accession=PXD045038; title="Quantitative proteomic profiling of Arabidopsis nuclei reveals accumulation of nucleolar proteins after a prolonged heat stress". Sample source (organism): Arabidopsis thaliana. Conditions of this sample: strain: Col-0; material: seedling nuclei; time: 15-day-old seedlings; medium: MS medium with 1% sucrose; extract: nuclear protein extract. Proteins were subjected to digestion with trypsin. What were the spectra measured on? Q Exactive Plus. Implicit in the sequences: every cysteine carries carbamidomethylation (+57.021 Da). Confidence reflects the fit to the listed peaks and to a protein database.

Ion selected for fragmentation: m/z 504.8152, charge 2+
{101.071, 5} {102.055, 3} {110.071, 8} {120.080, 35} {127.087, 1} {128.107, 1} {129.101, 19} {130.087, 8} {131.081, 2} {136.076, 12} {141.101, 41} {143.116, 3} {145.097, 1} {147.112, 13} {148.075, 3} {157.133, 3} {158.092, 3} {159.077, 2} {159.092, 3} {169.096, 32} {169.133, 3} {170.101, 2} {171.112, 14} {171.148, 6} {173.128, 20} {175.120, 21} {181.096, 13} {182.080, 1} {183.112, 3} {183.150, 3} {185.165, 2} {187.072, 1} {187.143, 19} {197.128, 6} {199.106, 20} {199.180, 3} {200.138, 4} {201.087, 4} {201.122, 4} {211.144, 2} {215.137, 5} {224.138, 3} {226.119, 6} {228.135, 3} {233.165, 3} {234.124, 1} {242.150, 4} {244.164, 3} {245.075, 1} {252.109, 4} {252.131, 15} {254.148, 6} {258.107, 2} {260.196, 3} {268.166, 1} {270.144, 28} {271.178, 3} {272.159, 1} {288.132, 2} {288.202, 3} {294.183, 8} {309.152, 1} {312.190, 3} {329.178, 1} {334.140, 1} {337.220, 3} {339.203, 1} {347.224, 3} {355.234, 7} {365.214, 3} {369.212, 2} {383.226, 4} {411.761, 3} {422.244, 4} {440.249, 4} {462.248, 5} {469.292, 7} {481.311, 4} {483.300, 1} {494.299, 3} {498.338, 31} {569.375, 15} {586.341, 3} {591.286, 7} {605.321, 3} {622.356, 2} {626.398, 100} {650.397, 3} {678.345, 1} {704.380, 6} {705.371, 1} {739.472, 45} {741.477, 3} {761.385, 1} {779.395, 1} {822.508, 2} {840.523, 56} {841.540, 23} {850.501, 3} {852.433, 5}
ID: APTLGAPLLR (confidence 99%)
Mods: none; Calculated mass: 1007.6128 Da; Precursor mass error: +3.1 ppm; Matched intensity: 65%; Cleavages seen: 8 of 9; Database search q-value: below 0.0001; Measured neutral mass: 1007.616 Da; Stretches of unproven order: P7-L8
Ion assignments: 626.40 -> y6, 840.52 -> y8, 739.47 -> y7, 141.10 -> a2, 169.10 -> b2, 498.34 -> y4, 270.14 -> b3, 175.12 -> y1, 199.11 -> int(PT), 187.14 -> int(TL-CO), 252.13 -> b3-H2O, 569.38 -> y5, 171.11 -> int(LG), 181.10 -> int(PT-H2O), 469.29 -> y9++, 355.23 -> a4, 226.12 -> int(GAP), 197.13 -> int(TL-H2O), 254.15 -> int(TLG-H2O), 215.14 -> int(TL), 242.15 -> a3, 383.23 -> b4, 422.24 -> b5-H2O, 440.25 -> b5, 481.31 -> y4-NH3, 143.12 -> int(LG-CO), 411.76 -> y8-H2O++, 365.21 -> b4-H2O, 288.20 -> y2, 271.18 -> y2-NH3, 312.19 -> int(PTL), 158.09 -> y1-NH3, 183.15 -> int(PL-CO), 170.10 -> b2 isotope, 211.14 -> int(PL), 822.51 -> y8-H2O, 369.21 -> int(PTLG), 272.16 -> int(TLG), 339.20 -> int(LGAP)